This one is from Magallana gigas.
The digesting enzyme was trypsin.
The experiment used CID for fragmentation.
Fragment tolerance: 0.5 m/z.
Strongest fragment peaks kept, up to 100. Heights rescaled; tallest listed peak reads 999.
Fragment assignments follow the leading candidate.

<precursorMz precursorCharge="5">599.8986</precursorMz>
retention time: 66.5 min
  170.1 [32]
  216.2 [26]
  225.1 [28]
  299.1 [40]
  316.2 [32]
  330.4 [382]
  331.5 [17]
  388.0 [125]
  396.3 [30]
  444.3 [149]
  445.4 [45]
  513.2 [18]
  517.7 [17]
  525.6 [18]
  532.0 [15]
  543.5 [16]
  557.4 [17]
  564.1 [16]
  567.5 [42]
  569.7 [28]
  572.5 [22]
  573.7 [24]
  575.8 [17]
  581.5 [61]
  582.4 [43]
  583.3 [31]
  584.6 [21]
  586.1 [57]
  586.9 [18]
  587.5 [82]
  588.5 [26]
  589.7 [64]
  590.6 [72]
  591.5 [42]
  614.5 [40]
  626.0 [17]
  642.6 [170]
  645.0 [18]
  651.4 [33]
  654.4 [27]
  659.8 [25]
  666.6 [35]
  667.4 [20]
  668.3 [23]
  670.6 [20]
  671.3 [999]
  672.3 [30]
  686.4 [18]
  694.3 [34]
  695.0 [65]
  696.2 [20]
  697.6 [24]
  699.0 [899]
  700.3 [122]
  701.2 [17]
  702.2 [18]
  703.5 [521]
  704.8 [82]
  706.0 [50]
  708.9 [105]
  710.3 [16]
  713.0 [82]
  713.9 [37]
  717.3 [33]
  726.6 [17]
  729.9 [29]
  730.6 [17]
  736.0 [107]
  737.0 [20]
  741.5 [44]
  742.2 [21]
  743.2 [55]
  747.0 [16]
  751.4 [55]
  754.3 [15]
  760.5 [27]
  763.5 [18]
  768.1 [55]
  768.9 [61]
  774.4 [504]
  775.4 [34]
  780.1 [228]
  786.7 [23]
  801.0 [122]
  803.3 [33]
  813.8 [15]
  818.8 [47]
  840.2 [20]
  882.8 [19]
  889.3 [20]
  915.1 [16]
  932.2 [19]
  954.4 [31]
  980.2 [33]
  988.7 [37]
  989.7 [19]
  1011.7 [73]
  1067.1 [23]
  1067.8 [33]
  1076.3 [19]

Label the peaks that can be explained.
b2 at 316.2, y6^2 at 330.4, y7^2 at 388.0, y4 at 444.3, b9^2 at 587.5, y17^3 at 700.3, b16^3 at 703.5, y7 at 774.4, y7 isotope at 775.4, b18^3 at 780.1, b15^2 at 988.7

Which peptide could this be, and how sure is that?
WENLNLQFKREEQFLMDDSKPAEK, 0.99